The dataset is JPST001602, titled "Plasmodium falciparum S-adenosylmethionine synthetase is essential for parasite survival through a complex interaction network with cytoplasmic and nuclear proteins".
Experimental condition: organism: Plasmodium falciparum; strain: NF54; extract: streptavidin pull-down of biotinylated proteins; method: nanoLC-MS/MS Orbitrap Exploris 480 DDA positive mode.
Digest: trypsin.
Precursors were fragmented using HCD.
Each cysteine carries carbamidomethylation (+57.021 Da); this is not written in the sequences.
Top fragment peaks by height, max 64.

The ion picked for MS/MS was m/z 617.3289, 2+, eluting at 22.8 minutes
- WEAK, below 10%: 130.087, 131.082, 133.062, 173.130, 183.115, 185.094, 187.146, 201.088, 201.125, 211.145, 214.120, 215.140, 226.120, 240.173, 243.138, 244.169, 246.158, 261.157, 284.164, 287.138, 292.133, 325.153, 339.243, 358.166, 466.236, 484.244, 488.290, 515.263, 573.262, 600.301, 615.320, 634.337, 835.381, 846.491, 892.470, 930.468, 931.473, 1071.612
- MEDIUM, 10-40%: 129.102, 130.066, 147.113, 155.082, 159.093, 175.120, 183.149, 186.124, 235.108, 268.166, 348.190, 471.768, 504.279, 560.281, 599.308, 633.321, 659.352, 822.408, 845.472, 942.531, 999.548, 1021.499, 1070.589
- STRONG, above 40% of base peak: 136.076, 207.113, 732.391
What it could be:
#1 YAGPIVEGVSNK (99%)
Mods: none
Elemental formula: C55H88N14O18
Calculated mass: 1232.6401 Da
Precursor error: +2.5 ppm
Intensity explained: 61%
Bonds covered: 10 of 11
Order taken from the database: G8-V9
Explained peaks: imm. Y 136.076; y7+ 732.391; a2+ 207.113; y6+ 633.321; y10+ 999.548; y1-H2O+ 129.102; int(GP) 155.082; b2+ 235.108; y5+ 504.279; y9++ 471.768; int(PI-CO) 183.149; y3+ 348.190; y1+ 147.113; y8+ 845.472; int(GPI) 268.166; y9+ 942.531; y11+ 1070.589; int(PI) 211.145; y2+ 261.157; y1-NH3+ 130.087; b3+ 292.133; y6-H2O+ 615.320; int(AGP) 226.120